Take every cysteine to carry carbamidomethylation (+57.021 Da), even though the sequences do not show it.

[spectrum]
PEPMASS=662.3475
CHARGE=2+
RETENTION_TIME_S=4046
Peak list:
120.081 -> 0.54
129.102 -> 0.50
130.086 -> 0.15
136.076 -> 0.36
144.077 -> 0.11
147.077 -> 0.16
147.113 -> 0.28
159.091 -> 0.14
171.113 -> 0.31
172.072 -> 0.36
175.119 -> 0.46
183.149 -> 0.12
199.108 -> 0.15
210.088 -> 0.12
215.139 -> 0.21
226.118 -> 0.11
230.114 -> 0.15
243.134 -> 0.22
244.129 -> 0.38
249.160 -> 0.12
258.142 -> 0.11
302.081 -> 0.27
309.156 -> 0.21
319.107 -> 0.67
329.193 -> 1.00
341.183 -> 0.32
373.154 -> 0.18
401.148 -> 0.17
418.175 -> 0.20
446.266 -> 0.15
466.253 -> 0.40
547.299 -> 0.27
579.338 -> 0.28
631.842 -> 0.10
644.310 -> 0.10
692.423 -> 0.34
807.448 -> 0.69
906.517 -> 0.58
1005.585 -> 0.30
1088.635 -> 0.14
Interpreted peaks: 175.119 -> y1+ | 329.193 -> y3+ | 466.253 -> y4+ | 579.338 -> y5+ | 692.423 -> y6+ | 807.448 -> y7+ | 906.517 -> y8+ | 1005.585 -> y9+ | 172.072 -> b1+ | 319.107 -> b2+ | 418.175 -> b3+ | 302.081 -> b2-NH3+ | 401.148 -> b3-NH3+ | 144.077 -> a1+
Candidate: (carb)-QM(ox)VVDILHPGR
Chance of being right: 85%
Other candidates: none
Modified residues: carbamylation on the N-terminus and oxidation on M2 | Calculated monoisotopic mass: 1322.6765 Da | Error: +3.0 ppm | Measured neutral mass: 1322.680 Da | Order not shown by the fragments: P9-G10

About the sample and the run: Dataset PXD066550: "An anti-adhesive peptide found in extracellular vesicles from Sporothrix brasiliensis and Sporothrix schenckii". Source species: Sporothrix sp. For digestion, trypsin was used. MS instrument: Orbitrap Exploris 480 | fragmentation: HCD.